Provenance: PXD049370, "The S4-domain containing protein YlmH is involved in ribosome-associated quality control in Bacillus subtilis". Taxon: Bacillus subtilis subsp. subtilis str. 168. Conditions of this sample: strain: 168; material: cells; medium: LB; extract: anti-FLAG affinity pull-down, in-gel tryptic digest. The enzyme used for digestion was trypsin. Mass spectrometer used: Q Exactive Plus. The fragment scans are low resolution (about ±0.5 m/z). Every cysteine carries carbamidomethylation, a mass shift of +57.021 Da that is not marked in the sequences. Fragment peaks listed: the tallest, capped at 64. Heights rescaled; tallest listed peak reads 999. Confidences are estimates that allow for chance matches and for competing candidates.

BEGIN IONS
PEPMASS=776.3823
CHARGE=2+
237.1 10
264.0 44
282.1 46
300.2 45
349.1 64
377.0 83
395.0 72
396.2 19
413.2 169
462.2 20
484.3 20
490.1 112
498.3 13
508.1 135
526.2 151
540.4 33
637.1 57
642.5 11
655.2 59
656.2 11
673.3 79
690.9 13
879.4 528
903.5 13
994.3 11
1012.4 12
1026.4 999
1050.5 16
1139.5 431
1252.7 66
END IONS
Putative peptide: (ac)-EQLIFPEIDYDK
Assignment confidence: low, 55%
Observed mass: 1550.750 Da
Fragment ions:
ion	m/z
b2-H2O	282.1
b2	300.2
b3-H2O	395.0
b3	413.2
b4-H2O	508.1
b4	526.2
y4	540.4
b5-H2O	655.2
b5	673.3
y7	879.4
y8	1026.4
y9	1139.5
y10	1252.7